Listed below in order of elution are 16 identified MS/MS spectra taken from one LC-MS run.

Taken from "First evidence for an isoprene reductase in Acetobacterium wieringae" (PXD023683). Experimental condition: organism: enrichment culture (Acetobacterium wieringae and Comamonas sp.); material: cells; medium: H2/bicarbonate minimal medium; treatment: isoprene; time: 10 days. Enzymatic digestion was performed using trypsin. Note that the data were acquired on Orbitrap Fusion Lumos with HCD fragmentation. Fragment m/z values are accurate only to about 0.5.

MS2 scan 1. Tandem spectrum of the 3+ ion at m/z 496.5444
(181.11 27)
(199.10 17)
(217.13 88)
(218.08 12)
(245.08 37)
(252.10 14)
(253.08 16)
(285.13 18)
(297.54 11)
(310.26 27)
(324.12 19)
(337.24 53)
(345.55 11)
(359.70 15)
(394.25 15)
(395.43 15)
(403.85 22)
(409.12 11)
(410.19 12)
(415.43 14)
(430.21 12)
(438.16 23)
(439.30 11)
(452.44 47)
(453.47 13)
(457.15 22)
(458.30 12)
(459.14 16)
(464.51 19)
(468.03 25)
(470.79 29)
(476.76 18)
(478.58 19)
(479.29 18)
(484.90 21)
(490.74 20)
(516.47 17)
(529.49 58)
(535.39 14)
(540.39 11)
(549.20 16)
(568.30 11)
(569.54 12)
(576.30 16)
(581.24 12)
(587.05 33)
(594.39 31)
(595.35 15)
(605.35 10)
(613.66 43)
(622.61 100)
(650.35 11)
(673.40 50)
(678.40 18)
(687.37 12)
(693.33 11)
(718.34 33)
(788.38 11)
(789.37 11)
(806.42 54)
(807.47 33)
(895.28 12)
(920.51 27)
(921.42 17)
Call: DEADHNPDHFYK
ID confidence: very high
Peak annotations:
y2: 310.26
y3: 457.15
y4: 594.39
y6: 806.42
y6 2+: 403.85
y7: 920.51
y8 2+: 529.49
y9 2+: 587.05
y10 2+: 622.61
b2: 245.08
b5: 568.30
b9 2+: 516.47
y4-H2O: 576.30
a2: 217.13
precursor-H2O 3+: 490.74
y4 isotope: 595.35
y6 isotope: 807.47
y7 isotope: 921.42

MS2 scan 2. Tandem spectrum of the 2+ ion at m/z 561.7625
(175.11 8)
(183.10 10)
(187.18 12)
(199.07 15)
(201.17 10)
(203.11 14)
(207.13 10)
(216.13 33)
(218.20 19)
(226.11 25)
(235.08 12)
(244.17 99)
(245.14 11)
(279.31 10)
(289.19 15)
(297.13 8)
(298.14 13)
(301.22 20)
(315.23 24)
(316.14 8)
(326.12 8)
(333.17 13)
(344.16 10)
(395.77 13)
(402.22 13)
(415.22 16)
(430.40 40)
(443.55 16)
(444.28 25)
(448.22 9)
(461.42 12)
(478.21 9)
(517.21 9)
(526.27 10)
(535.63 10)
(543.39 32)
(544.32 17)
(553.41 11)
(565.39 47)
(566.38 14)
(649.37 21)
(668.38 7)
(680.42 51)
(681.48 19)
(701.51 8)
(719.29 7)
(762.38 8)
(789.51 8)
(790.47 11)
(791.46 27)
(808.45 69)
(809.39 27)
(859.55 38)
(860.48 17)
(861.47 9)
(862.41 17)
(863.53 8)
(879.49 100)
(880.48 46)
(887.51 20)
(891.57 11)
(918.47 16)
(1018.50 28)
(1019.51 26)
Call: NEAQDYINR
ID confidence: very high
Peak annotations:
y1: 175.11
y2: 289.19
y3: 402.22
y4: 565.39
y5: 680.42
y6: 808.45
y7: 879.49
b2: 244.17
b3: 315.23
y6-H2O: 790.47
y6-NH3: 791.46
b2-H2O: 226.11
b3-H2O: 297.13
b3-NH3: 298.14
a2: 216.13
a4: 415.22
y4 isotope: 566.38
y5 isotope: 681.48
y6 isotope: 809.39
y7 isotope: 880.48

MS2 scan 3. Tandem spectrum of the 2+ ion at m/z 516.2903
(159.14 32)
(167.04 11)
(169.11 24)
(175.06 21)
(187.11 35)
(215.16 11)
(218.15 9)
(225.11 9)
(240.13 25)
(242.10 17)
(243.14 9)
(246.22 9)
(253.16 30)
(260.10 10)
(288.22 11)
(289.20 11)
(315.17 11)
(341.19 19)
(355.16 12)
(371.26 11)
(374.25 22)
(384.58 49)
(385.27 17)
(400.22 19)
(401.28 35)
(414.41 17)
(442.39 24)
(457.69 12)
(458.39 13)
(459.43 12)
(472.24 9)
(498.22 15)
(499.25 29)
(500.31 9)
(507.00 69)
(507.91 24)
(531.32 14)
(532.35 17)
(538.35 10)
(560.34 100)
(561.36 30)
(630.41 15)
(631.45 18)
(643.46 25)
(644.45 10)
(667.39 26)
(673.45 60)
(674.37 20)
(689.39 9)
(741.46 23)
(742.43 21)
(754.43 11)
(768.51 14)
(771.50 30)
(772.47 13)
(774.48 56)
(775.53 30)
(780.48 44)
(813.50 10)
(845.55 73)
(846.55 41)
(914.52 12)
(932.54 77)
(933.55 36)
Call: VSATIGEGAVK
ID confidence: very high
Peak annotations:
y2: 246.22
y4: 374.25
y6: 560.34
y7: 673.45
y8: 774.48
y9: 845.55
y10: 932.54
b2: 187.11
b5: 472.24
y10-H2O: 914.52
b2-H2O: 169.11
b3-H2O: 240.13
b4-H2O: 341.19
b9-H2O: 768.51
a2: 159.14
a7: 630.41
precursor-H2O 2+: 507.00
y6 isotope: 561.36
y7 isotope: 674.37
y8 isotope: 775.53
y9 isotope: 846.55
y10 isotope: 933.55

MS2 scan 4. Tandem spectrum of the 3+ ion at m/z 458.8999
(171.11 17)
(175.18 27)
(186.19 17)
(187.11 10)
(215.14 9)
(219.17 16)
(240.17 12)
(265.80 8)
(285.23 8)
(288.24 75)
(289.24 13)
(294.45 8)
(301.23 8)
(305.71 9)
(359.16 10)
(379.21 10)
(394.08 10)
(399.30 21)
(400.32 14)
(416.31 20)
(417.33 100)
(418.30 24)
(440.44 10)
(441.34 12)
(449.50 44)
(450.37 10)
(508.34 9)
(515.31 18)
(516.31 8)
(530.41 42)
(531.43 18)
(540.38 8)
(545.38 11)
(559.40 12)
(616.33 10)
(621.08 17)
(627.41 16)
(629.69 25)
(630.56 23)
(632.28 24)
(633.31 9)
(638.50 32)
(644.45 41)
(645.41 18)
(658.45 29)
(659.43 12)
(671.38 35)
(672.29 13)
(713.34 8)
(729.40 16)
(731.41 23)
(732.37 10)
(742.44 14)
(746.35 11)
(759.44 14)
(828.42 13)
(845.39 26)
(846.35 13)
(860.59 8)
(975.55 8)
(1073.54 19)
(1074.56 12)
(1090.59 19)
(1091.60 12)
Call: VGKDDTDNLEIR
ID confidence: very high
Peak annotations:
y1: 175.18
y2: 288.24
y3: 417.33
y4: 530.41
y4 2+: 265.80
y5: 644.45
y6: 759.44
y7: 860.59
y8: 975.55
y9: 1090.59
y11 2+: 638.50
b3: 285.23
b5: 515.31
b6: 616.33
b7: 731.41
b8: 845.39
y3-H2O: 399.30
y5-NH3: 627.41
y6-NH3: 742.44
y9-NH3: 1073.54
b7-H2O: 713.34
y3 isotope: 418.30
b5 isotope: 516.31
y4 isotope: 531.43
y5 isotope: 645.41
b7 isotope: 732.37
b8 isotope: 846.35
y9-NH3 isotope: 1074.56
y9 isotope: 1091.60

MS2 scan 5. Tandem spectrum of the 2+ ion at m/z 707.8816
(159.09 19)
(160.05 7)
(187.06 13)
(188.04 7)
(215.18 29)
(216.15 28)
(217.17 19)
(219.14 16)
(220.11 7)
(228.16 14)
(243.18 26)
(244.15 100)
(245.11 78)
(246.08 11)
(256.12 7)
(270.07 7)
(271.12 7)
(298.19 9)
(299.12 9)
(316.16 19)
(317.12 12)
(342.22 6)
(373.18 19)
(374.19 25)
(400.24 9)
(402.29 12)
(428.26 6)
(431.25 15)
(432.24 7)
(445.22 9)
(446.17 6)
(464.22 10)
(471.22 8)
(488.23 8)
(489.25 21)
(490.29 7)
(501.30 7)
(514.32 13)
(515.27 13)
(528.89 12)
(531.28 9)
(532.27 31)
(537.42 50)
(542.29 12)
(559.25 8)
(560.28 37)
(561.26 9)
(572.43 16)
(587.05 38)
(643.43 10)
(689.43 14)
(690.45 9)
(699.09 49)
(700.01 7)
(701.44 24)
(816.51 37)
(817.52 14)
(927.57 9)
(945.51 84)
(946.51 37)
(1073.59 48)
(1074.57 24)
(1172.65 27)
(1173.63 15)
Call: EIVKEDEAVLNR
ID confidence: very high
Peak annotations:
y3: 402.29
y4: 501.30
y5: 572.43
y6: 701.44
y7: 816.51
y8: 945.51
y9: 1073.59
y9 2+: 537.42
y10: 1172.65
y10 2+: 587.05
y11 2+: 643.43
b2: 243.18
b3: 342.22
a2: 215.18
precursor-H2O 2+: 699.09
y7 isotope: 817.52
y8 isotope: 946.51
y9 isotope: 1074.57
y10 isotope: 1173.63

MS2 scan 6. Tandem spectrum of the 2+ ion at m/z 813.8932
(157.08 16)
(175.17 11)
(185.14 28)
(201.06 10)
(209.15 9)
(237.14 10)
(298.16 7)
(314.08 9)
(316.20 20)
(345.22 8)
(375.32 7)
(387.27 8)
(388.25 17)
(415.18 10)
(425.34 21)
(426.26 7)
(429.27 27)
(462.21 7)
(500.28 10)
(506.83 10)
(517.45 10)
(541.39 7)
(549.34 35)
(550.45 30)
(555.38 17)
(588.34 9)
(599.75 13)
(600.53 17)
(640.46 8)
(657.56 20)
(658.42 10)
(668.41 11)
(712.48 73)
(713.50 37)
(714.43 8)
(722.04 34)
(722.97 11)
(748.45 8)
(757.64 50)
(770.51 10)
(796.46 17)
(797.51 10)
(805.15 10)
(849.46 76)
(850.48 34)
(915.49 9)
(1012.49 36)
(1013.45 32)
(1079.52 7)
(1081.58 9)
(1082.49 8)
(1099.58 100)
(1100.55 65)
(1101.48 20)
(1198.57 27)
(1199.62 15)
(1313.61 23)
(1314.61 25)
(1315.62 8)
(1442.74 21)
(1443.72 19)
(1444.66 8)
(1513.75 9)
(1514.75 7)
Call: IAEDVSYHYSSSLR
ID confidence: very high
Peak annotations:
y1: 175.17
y3: 375.32
y4: 462.21
y5: 549.34
y6: 712.48
y7: 849.46
y7 2+: 425.34
y8: 1012.49
y8 2+: 506.83
y9: 1099.58
y10: 1198.57
y10 2+: 599.75
y11: 1313.61
y11 2+: 657.56
y12: 1442.74
y12 2+: 722.04
y13: 1513.75
y13 2+: 757.64
b2: 185.14
b3: 314.08
b4: 429.27
b8: 915.49
y9-H2O: 1081.58
y9-H2O 2+: 541.39
y13-H2O 2+: 748.45
a5: 500.28
a2 or y1-H2O: 157.08
precursor-H2O 2+: 805.15
y6 isotope: 713.50
y7 isotope: 850.48
y9 isotope: 1100.55
y10 isotope: 1199.62
y12 isotope: 1443.72
y13 isotope: 1514.75

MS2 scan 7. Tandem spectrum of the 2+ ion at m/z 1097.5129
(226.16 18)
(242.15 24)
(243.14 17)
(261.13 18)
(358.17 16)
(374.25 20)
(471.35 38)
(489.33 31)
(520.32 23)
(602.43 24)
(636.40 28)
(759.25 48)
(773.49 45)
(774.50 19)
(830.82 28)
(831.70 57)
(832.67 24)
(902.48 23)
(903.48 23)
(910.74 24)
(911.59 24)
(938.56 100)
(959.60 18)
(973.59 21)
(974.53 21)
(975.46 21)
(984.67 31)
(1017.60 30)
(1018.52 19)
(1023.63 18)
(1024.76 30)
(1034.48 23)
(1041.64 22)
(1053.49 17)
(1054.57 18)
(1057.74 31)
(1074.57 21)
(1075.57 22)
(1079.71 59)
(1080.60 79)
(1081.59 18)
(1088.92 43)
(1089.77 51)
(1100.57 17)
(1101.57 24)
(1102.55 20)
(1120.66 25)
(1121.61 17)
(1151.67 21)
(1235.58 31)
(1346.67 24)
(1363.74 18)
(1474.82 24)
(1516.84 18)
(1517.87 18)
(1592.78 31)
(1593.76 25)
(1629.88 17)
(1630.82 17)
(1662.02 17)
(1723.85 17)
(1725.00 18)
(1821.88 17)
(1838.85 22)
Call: INKDMTQQDFAEHFDLNK
ID confidence: very high
Peak annotations:
y2: 261.13
y3: 374.25
y4: 489.33
y5: 636.40
y6: 773.49
y7: 902.48
y8: 973.59
y9: 1120.66
y10: 1235.58
y11: 1363.74
y13: 1592.78
y14: 1723.85
y15: 1838.85
b4: 471.35
b5: 602.43
b8: 959.60
b9: 1074.57
b17 2+: 1024.76
y11-NH3: 1346.67
y12-NH3: 1474.82
y15-NH3: 1821.88
precursor-H2O 2+: 1088.92
y6 isotope: 774.50
y9 isotope: 1121.61
y13 isotope: 1593.76
y14 isotope: 1725.00

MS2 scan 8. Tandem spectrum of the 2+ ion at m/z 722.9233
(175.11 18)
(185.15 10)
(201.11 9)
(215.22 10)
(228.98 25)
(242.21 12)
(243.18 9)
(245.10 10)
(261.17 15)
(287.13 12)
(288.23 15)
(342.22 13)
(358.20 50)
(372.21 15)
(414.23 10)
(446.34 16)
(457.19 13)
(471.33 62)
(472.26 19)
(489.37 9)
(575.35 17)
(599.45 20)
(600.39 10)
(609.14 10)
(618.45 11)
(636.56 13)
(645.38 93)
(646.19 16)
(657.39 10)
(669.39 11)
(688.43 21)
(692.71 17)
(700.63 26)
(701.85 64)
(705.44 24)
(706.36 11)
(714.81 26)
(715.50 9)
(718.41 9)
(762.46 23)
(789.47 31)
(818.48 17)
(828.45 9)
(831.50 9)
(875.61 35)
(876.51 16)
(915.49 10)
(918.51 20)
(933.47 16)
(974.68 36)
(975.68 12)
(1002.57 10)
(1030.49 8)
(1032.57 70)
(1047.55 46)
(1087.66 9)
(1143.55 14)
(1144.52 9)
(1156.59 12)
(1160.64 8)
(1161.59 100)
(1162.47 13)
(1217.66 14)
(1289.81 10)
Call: IDEIVLYKPLNK
ID confidence: very high
Peak annotations:
y2: 261.17
y5: 599.45
y6: 762.46
y7: 875.61
y8: 974.68
y9: 1087.66
y10 2+: 609.14
b3: 358.20
b7-H2O: 828.45
a2: 201.11
a7: 818.48
y4 or b4: 471.33
y5 isotope: 600.39
y7 isotope: 876.51
y8 isotope: 975.68

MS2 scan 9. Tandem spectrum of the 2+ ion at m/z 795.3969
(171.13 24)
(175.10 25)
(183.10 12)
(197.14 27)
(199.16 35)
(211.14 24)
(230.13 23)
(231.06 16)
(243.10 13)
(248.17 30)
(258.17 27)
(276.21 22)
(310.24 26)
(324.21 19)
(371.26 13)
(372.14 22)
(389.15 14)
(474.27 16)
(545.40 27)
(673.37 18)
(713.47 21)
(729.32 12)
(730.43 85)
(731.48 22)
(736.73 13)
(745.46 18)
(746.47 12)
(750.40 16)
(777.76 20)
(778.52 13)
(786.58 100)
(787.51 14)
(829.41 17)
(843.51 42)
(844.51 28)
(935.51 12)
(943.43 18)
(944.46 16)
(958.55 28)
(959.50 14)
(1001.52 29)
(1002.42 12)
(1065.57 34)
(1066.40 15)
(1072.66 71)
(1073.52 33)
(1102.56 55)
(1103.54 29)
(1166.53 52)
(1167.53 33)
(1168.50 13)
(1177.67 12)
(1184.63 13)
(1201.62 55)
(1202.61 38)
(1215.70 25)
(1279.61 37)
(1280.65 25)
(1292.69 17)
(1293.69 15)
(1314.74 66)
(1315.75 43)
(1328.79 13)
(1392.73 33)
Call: QFLENDLGQAGLER
ID confidence: very high
Peak annotations:
y1: 175.10
y4: 474.27
y5: 545.40
y6: 673.37
y7: 730.43
y8: 843.51
y9: 958.55
y10: 1072.66
y11: 1201.62
y12: 1314.74
b2: 276.21
b3: 389.15
y11-NH3: 1184.63
b2-H2O: 258.17
b3-H2O: 371.26
b3-NH3: 372.14
b6-H2O: 729.32
a2: 248.17
precursor-H2O 2+: 786.58
y7 isotope: 731.48
y8 isotope: 844.51
y9 isotope: 959.50
y10 isotope: 1073.52
y11 isotope: 1202.61
y12 isotope: 1315.75

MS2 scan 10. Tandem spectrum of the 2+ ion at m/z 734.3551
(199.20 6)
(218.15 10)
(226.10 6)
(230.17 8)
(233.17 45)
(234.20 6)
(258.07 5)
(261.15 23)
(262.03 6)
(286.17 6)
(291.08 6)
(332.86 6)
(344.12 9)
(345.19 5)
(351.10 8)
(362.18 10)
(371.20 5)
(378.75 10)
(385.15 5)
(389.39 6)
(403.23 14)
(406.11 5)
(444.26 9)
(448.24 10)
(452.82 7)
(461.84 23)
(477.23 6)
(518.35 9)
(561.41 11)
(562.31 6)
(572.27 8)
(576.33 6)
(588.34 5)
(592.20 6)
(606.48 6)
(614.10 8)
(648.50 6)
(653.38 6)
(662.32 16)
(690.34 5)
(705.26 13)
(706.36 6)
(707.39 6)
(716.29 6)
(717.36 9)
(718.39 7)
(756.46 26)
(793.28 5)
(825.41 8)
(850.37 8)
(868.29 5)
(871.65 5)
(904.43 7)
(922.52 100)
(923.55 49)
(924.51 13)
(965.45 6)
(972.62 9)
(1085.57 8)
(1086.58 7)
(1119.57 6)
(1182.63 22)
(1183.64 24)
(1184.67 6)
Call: DGLPYPYTIDDAK
ID confidence: very high
Peak annotations:
y2: 218.15
y4: 448.24
y5: 561.41
y6: 662.32
y7: 825.41
y8: 922.52
y8 2+: 461.84
y9: 1085.57
y10: 1182.63
y11 2+: 648.50
b3: 286.17
y8-H2O: 904.43
a5: 518.35
y5 isotope: 562.31
y8 isotope: 923.55

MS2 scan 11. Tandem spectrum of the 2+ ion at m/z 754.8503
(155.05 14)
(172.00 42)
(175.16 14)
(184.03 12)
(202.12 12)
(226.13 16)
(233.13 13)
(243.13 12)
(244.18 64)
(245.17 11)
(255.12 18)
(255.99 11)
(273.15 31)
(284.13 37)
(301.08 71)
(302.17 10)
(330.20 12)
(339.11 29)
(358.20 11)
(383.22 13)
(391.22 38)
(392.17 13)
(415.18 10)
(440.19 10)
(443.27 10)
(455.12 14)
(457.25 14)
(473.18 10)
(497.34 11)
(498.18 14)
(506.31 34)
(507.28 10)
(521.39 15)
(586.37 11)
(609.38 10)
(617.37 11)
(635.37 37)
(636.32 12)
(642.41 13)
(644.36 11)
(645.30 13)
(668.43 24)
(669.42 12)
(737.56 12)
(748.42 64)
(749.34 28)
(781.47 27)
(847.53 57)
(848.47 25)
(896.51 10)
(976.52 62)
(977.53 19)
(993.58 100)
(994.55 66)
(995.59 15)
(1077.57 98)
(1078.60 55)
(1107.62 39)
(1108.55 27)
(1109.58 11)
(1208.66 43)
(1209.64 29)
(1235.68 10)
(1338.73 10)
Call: GNEMTEVIEDFPK
ID confidence: very high
Peak annotations:
y2: 244.18
y3: 391.22
y4: 506.31
y5: 635.37
y6: 748.42
y7: 847.53
y8: 976.52
y9: 1077.57
y10: 1208.66
b2: 172.00
b3: 301.08
y2-H2O: 226.13
y5-H2O: 617.37
b2-NH3: 155.05
b3-NH3: 284.13
b4-NH3: 415.18
b6-NH3: 645.30
a3: 273.15
y3 isotope: 392.17
y4 isotope: 507.28
y5 isotope: 636.32
y6 isotope: 749.34
y7 isotope: 848.47
y8 isotope: 977.53
y9 isotope: 1078.60
y10 isotope: 1209.64

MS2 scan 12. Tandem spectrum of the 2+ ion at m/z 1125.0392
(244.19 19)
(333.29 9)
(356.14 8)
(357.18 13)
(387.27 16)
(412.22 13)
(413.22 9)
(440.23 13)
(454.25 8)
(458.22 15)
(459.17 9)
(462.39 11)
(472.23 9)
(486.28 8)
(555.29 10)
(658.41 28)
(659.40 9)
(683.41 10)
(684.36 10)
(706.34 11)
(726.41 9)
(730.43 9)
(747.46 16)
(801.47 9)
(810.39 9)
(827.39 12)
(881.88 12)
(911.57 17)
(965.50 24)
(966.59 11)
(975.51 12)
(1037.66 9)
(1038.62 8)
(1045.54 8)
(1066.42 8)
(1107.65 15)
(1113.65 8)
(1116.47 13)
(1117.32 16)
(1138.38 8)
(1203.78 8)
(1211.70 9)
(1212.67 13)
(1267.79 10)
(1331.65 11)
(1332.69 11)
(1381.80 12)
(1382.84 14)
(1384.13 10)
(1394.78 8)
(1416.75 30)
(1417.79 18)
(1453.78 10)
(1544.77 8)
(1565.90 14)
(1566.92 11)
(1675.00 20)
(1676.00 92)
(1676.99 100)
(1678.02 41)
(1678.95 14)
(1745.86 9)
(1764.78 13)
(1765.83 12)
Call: EGVAFEDAVENIDIGGPTM[Oxidation]LR
ID confidence: high
Peak annotations:
y7: 747.46
y9: 975.51
y12: 1331.65
y16: 1745.86
b4: 357.18
b5-H2O: 486.28
b8-H2O: 801.47
b7-H2O or y7-NH3: 730.43
y12 isotope: 1332.69

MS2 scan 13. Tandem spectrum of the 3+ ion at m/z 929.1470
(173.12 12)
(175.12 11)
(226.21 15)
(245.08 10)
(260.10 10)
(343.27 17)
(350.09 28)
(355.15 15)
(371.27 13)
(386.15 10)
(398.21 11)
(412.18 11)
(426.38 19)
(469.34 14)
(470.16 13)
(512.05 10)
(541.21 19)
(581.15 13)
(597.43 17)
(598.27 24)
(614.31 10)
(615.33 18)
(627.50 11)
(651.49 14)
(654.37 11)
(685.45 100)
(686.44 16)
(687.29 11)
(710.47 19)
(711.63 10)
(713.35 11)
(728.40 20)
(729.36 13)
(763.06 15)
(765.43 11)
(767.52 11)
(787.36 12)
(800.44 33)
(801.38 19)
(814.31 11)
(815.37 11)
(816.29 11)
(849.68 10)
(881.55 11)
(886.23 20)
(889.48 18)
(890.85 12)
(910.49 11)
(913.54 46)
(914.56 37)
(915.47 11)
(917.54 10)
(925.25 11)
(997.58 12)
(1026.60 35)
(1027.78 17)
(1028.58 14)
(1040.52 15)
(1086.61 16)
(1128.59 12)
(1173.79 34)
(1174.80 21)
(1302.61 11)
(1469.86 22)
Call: TVGSAAQITVSPQEDGAFILDPQAEIK
ID confidence: high
Peak annotations:
y2: 260.10
y6: 685.45
y6 2+: 343.27
y7: 800.44
y8: 913.54
y9: 1026.60
y10: 1173.79
y12 2+: 651.49
y16 2+: 886.23
b7: 615.33
b8: 728.40
y3-H2O: 371.27
b5-H2O: 398.21
b6-H2O: 469.34
b7-NH3: 598.27
b8-H2O: 710.47
b10-H2O: 910.49
b11-H2O: 997.58
a2: 173.12
y6 isotope: 686.44
b8-H2O isotope: 711.63
y7 isotope: 801.38
y9 isotope: 1027.78
y10 isotope: 1174.80

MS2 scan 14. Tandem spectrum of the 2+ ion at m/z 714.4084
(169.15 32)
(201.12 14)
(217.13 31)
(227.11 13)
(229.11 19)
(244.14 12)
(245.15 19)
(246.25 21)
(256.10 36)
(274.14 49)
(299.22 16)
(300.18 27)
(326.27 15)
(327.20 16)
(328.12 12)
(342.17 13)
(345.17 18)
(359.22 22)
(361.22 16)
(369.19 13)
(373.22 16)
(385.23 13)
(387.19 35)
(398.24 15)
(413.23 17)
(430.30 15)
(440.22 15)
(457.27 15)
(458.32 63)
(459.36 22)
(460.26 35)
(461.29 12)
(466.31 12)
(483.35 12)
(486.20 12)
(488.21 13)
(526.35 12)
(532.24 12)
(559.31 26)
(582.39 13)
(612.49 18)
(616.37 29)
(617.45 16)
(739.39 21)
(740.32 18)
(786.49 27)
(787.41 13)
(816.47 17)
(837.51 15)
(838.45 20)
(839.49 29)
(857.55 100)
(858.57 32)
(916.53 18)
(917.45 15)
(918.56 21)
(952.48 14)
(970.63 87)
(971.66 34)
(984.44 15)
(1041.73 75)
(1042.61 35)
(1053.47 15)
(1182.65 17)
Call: ASDLAIANIVVDVK
ID confidence: very high
Peak annotations:
y2: 246.25
y3: 361.22
y4: 460.26
y5: 559.31
y7: 786.49
y8: 857.55
y9: 970.63
y10: 1041.73
b3: 274.14
b4: 387.19
b5: 458.32
b12: 1182.65
y8-H2O: 839.49
b3-H2O: 256.10
b4-H2O: 369.19
b5-H2O: 440.22
b8-NH3: 739.39
a4: 359.22
a5: 430.30
b5 isotope: 459.36
y4 isotope: 461.29
y7 isotope: 787.41
y8 isotope: 858.57
y9 isotope: 971.66
y10 isotope: 1042.61

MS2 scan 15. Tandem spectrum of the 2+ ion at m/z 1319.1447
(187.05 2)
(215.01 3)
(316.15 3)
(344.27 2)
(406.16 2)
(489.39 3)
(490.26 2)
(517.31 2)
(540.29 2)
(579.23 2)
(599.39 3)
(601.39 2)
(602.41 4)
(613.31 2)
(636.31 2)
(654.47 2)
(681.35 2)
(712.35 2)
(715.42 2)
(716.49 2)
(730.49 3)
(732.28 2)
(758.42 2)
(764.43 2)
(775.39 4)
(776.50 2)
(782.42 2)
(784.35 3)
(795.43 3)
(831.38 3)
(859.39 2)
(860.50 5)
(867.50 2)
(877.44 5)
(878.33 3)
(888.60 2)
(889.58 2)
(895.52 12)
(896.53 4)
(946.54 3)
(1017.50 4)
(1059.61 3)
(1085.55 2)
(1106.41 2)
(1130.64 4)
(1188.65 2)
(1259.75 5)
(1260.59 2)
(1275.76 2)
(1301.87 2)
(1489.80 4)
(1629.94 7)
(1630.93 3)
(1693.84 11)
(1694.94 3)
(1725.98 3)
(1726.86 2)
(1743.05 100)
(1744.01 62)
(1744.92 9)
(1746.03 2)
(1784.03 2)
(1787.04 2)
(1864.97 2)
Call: TLTIEDTGIGM[Oxidation]TEAELDDNLGTIAK
ID confidence: high
Peak annotations:
y5: 489.39
y6: 602.41
y7: 716.49
y9: 946.54
y10: 1059.61
y11: 1188.65
y14: 1489.80
y16: 1693.84
b3: 316.15
b5-H2O: 540.29
b11-H2O: 1130.64
y16 isotope: 1694.94

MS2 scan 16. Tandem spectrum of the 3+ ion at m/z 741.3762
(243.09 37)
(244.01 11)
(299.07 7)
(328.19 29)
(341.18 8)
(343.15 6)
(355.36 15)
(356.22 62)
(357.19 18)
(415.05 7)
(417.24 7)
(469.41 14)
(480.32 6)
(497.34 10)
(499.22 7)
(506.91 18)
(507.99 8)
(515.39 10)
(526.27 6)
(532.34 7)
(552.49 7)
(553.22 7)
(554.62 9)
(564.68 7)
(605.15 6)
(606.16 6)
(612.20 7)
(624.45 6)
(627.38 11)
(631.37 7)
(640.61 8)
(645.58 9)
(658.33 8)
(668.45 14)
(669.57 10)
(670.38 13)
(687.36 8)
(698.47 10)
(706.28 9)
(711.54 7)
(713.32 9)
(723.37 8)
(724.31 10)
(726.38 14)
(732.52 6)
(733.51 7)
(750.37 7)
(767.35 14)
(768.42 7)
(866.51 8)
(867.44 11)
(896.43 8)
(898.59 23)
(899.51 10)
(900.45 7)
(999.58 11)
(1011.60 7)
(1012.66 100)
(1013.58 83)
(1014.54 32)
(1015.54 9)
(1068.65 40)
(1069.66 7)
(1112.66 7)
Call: YTFNPQDMLITPGIVDEIR
ID confidence: high
Peak annotations:
y3: 417.24
y4: 532.34
y5: 631.37
y8: 898.59
y9: 999.58
y10: 1112.66
b4: 526.27
b7: 866.51
b10 2+: 612.20
b12 2+: 711.54
y6-H2O: 726.38
b5-NH3: 606.16
a6: 723.37
y8 isotope: 899.51